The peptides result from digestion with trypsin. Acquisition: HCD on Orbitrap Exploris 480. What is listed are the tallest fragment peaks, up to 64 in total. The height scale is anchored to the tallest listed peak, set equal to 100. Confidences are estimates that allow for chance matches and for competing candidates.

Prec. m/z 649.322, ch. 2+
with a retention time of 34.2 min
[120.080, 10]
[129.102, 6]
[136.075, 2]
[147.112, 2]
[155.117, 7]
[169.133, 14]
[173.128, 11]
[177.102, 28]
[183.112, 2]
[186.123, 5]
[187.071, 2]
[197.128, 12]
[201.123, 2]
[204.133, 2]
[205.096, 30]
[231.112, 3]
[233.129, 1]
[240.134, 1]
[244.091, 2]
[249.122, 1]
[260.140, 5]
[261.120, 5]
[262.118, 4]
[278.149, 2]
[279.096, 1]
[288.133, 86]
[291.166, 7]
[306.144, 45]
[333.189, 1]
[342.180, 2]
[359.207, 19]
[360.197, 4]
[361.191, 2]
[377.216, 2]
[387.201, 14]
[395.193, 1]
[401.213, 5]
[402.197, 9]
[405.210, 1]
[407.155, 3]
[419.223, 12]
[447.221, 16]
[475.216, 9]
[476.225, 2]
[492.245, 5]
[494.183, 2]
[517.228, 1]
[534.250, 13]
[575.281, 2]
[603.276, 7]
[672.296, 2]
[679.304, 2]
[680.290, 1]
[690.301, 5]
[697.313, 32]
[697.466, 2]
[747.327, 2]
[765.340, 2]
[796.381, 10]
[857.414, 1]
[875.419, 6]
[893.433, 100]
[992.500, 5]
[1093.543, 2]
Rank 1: GFTVPVYDQSGK (very high)
PTMs: none
Formula: C59H88N14O19
Monoisotopic mass: 1296.6350 Da
Explained intensity: 87%
Bond coverage: 10 of 11
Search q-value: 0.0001
Stretches of unproven order: G1-F2
Peak labels:
893.433  y8
288.133  b3-H2O
306.144  b3
697.313  y6
205.096  b2
177.102  a2
447.221  y8²⁺
169.133  int(VP-CO)
387.201  b4-H2O
534.250  y5
419.223  y4
197.128  int(VP)
173.128  int(TV-CO)
120.080  immonium F
796.381  y7
475.216  int(PVYD)
402.197  y4-NH3
603.276  int(PVYDQ)
291.166  y3
875.419  y8-H2O
129.102  y1-H2O
401.213  y4-H2O
992.500  y9
186.123  y2-H2O
407.155  int(YDQ)
231.112  int(FT-H2O)
377.216  a4
183.112  int(TV-H2O)
136.075  immonium Y
147.112  y1
204.133  y2
278.149  a3
679.304  y6-H2O
244.091  int(DQ)
1093.543  y10
494.183  int(YDQS)
201.123  int(TV)
249.122  int(FT)
279.096  int(YD)
680.290  y6-NH3
517.228  y5-NH3
405.210  b4